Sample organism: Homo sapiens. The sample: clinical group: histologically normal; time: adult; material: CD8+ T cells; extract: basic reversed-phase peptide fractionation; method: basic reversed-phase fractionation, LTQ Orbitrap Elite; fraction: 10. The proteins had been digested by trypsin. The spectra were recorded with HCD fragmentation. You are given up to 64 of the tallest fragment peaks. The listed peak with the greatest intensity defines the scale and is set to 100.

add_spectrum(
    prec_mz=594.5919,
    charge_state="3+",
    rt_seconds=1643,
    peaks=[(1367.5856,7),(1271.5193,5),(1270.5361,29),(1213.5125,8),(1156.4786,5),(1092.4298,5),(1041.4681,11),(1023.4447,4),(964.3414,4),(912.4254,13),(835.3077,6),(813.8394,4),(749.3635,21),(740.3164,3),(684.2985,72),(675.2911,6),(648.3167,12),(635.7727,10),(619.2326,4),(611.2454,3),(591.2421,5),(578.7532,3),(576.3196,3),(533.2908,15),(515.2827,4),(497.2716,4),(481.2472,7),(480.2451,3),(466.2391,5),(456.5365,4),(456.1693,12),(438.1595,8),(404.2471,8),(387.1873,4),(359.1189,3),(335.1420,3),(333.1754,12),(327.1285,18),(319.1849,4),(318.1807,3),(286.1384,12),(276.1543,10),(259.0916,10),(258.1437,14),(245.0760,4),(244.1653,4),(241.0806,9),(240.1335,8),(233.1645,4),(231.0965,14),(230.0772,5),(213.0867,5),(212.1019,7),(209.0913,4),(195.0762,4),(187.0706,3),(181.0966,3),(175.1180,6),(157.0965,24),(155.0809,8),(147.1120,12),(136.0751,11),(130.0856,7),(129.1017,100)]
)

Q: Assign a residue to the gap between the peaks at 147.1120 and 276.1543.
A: The gap equals 129.0423 and corresponds to glutamate (E), which has a residue mass of 129.0426.

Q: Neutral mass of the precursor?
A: 1780.754 Da, found by subtracting 1.00728 from the m/z and multiplying the difference by 3.

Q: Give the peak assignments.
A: y1 +K (147.1120), y2 +E (276.1543), y3 +K (404.2471), y4 +E (533.2908), y5 +D (648.3167), y6 +T (749.3635), y7 +Y (912.4254), y8 +E (1041.4681), y9++ +D (578.7532), y10 +G (1213.5125), y11 +G (1270.5361), y11++ (635.7727), y12 +P (1367.5856), y12++ (684.2985), b2 +GV (157.0965), b3 +E (286.1384), y1-NH3 (130.0856), y4-H2O (515.2827), y12-H2O++ (675.2911), a2 (129.1017), a3 (258.1437), internal-PG (155.0809), internal-PGG (212.1019), internal-GGD (230.0772), internal-EE-CO (231.0965), internal-EE-H2O (241.0806), internal-DE (245.0760), internal-EE (259.0916), internal-PGGD (327.1285), internal-GGDE (359.1189), internal-EKE (387.1873), internal-PGGDE (456.1693), internal-PGGDEY (619.2326), Y immonium (136.0751)

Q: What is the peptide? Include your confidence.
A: GVEEPGGDEYTDEKEK - 0.90

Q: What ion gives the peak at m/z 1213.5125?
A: At m/z 1213.5125: y10, corresponding to the last 10 residues (GDEYTDEKEK), charge 1+.

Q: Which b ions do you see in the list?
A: b2 and b3.

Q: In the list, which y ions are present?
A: y1, y2, y3, y4, y5, y6, y7, y8, y9, y10, y11 and y12.